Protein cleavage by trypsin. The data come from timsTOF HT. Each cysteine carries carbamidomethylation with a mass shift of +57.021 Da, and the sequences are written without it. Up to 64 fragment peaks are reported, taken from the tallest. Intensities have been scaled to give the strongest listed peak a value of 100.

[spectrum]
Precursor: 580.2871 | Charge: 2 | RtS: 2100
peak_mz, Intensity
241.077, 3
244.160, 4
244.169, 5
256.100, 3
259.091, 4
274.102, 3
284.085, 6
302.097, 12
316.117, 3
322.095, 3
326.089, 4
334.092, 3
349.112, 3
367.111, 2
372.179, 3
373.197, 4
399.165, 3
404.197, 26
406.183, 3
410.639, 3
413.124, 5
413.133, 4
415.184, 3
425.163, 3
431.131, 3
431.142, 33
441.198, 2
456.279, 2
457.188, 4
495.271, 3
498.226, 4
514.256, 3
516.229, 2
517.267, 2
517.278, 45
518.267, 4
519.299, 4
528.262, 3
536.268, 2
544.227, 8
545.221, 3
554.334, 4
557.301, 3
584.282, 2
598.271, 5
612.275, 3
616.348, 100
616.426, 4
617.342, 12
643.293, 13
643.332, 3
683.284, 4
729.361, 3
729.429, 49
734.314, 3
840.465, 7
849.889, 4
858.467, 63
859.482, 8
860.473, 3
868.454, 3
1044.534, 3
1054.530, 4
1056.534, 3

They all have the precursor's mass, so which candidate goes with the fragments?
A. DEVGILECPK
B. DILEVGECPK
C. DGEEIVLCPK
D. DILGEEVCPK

DGEEIVLCPK (C).

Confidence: 0.99
Fragment annotation:
244.169: y2
404.197: y3
517.278: y4
616.348: y5
729.429: y6
858.467: y7
1044.534: y9
302.097: b3
431.142: b4
544.227: b5
643.293: b6
840.465: y7-H2O
514.256: y9-NH3 2+
284.085: b3-H2O
413.133: b4-H2O
274.102: a3
516.229: a5
259.091: EE internal
372.179: EEI internal